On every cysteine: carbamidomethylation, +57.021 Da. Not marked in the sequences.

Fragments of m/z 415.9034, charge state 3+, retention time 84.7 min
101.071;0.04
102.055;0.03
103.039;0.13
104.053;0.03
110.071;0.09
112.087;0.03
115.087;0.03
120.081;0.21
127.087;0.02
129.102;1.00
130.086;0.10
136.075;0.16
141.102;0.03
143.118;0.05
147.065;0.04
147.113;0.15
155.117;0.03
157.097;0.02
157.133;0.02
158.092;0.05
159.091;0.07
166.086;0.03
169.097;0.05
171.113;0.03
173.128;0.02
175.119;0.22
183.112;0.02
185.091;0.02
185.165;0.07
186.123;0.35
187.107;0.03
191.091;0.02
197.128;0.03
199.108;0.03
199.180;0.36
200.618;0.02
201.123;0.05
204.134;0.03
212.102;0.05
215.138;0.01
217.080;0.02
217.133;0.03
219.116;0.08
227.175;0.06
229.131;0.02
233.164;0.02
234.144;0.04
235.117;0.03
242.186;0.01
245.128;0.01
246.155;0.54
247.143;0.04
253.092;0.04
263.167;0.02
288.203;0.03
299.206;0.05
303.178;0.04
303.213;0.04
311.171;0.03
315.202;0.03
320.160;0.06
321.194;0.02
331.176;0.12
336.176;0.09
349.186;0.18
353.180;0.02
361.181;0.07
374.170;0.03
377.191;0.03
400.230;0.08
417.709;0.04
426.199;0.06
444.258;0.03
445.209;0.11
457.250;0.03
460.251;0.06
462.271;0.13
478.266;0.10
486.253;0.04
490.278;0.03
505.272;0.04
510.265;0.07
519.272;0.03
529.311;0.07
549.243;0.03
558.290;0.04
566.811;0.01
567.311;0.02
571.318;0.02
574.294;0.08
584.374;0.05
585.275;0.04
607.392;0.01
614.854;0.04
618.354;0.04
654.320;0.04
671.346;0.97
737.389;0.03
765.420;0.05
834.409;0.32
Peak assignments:
- y1+ +R, 175.119
- y2+ +A, 246.155
- y3+ +D, 361.181
- y4+ +V, 460.251
- y5+ +N, 574.294
- y6+ +P, 671.346
- y6++, 336.176
- y7+ +Y, 834.409
- y7++, 417.709
- y9++ +GK, 510.265
- y10++ +L, 566.811
- b2+ +LL, 227.175
- y1-NH3+, 158.092
- y2-NH3+, 229.131
- y6-NH3+, 654.320
- y10-NH3++, 558.290
- a2+, 199.180
- LGK internal, 299.206
- PNV internal, 311.171
- GKY internal, 349.186
- PNVD internal, 426.199
- LGKY internal, 462.271
- imm(R-NH3), 112.087
- imm(Y), 136.075
- y10++ isotope, 567.311
Interpretation: LLGKYPNVDAR [high]
PTMs: none
Molecular formula: C56H92N16O16
Precursor error: +0.5 ppm
Bond coverage: 9 of 10
Protein: Ceramide glucosyltransferase (UGCG, Q16739)
Organism: Homo sapiens
Measured neutral mass: 1244.688 Da
Residues whose order the peaks leave open: G3-K4

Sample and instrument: Sample source (organism): Homo sapiens. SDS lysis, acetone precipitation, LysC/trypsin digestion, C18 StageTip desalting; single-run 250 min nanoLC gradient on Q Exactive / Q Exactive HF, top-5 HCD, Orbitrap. Sample details: material: cell line; strain: OVCA433. The proteins were cleaved with trypsin. MS2 fragmentation method: HCD.